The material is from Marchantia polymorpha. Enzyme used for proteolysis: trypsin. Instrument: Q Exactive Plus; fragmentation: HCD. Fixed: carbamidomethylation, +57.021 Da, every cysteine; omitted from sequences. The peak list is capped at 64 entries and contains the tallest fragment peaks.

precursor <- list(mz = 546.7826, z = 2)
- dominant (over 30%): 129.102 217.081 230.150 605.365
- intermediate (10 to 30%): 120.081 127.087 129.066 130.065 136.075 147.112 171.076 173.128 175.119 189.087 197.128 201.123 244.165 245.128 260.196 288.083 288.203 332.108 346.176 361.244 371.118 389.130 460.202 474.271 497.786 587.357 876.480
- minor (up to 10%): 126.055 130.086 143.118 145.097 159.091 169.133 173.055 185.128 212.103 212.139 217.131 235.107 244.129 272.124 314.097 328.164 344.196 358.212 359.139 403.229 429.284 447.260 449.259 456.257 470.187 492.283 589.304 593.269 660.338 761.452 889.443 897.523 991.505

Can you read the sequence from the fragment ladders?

With m/z 546.7826 and charge 2+, the precursor has a neutral mass of 1091.551 Da.

y ladder as read from the C-terminus, with water plus a proton (19.018) as the base:
y2 260.196: +241.178 = a gap that could be K + L/I
y3 361.244: +101.048 = T
y5 605.365: +244.121 = a gap that could be F + P, or L/I + M
y ion 761.452: +156.087 = a gap that could be R, or G + V
y ion 876.480: +115.028 = D
y ion 991.505: +115.025 = D
Gap between the last y ion and the whole peptide (MH+): 101.05 = T

b series | from N-terminus | start H+ (1.007):
b2 217.081: +216.074 = a gap that could be D + T, or E + S
b3 332.108: +115.027 = D
b4 389.130: +57.022 = G

From b 389.130, y 605.365 and the neutral mass: 99.07 = V

That gives TDDGV(244.121 Da)T(241.178 Da); these steps do not settle the rest.

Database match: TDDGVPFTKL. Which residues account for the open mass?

Gap 244.121 -> PF (244.121)
Gap 241.178 -> KL (241.179)
Peptide mass: 1091.550 Da (calculated).

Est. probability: 99%
Peak labels:
260.196	y2
361.244	y3
605.365	y5
761.452	y7
876.480	y8
991.505	y9
217.081	b2
332.108	b3
389.130	b4
587.357	y5-H2O
314.097	b3-H2O
371.118	b4-H2O
470.187	b5-H2O
189.087	a2
272.124	int(DGV)
288.083	int(DDG)
328.164	int(PFT-H2O)
344.196	int(VPF)
346.176	int(PFT)
474.271	int(PFTK)
120.081	immonium F